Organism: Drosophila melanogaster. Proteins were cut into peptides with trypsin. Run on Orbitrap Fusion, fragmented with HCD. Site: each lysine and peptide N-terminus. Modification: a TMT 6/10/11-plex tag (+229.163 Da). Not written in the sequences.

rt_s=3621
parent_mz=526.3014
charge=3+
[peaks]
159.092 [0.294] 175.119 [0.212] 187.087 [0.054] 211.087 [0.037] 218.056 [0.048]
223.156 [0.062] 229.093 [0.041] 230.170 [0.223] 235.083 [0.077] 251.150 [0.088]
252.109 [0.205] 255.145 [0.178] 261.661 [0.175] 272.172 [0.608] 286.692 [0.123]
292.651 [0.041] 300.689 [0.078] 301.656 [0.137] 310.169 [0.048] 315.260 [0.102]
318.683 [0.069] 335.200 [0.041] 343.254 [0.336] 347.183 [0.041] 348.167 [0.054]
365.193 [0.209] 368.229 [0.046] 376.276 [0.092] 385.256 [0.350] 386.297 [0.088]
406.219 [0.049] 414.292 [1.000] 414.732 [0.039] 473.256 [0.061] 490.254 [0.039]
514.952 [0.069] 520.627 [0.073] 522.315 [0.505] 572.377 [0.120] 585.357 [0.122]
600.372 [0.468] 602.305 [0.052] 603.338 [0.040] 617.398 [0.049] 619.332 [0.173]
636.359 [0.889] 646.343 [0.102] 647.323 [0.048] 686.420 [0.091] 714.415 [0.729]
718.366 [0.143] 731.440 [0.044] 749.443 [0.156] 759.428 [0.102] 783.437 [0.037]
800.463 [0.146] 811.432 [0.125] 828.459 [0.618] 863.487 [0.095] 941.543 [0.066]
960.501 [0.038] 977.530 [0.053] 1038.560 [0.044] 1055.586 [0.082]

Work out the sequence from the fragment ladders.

A neutral mass of 1575.882 Da follows from the precursor at m/z 526.3014 with charge 3+.

Here is the y series, read from the C-terminus and starting from water plus a proton (19.018):
y1 175.119: +156.101 = R
y2 272.172: +97.053 = P
y3 385.256: +113.084 = L/I
y4 522.315: +137.059 = H
y5 636.359: +114.044 = N
y6 749.443: +113.084 = L/I
y7 863.487: +114.044 = N
y8 977.530: +114.043 = N
Last y ion to MH+: 599.36 = an unread stretch

In the b series, reading runs from the N-terminus and begins at a proton (1.007):
b1 343.254: +342.247 = L/I with the terminal +229.16
b2 414.292: +71.038 = A
b3 600.372: +186.080 = W
b4 714.415: +114.043 = N
b5 828.459: +114.044 = N
b6 941.543: +113.084 = L/I
b7 1055.586: +114.043 = N

The peptide in the match is LAWNNINHLPR, at 1575.884 Da by calculation. Telling L from I takes more than these masses.

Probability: 0.99
Assigned peaks:
| m/z | ion |
|---|---|
| 414.292 | b2+ |
| 636.359 | y5+ |
| 714.415 | b4+ |
| 828.459 | b5+ |
| 272.172 | y2+ |
| 522.315 | y4+ |
| 600.372 | b3+ |
| 385.256 | y3+ |
| 343.254 | b1+ |
| 159.092 | imm W |
| 230.170 | intact tag |
| 175.119 | y1+ |
| 365.193 | INH internal |
| 252.109 | NH internal |
| 255.145 | y2-NH3+ |
| 261.661 | y4++ |
| 619.332 | y5-NH3+ |
| 749.443 | y6+ |
| 800.463 | a5+ |
| 811.432 | b5-NH3+ |
| 572.377 | a3+ |
| 315.260 | a1+ |
| 863.487 | y7+ |
| 686.420 | a4+ |
| 386.297 | a2+ |
| 251.150 | HL internal |
| 1055.586 | b7+ |
| 520.627 | parent-NH3+++ |
| 318.683 | y5++ |
| 941.543 | b6+ |
| 223.156 | HL-CO internal |
| 977.530 | y8+ |
| 310.169 | y5-NH3++ |
| 368.229 | y3-NH3+ |
| 1038.560 | b7-NH3+ |
| 229.093 | NN internal |
| 960.501 | y8-NH3+ |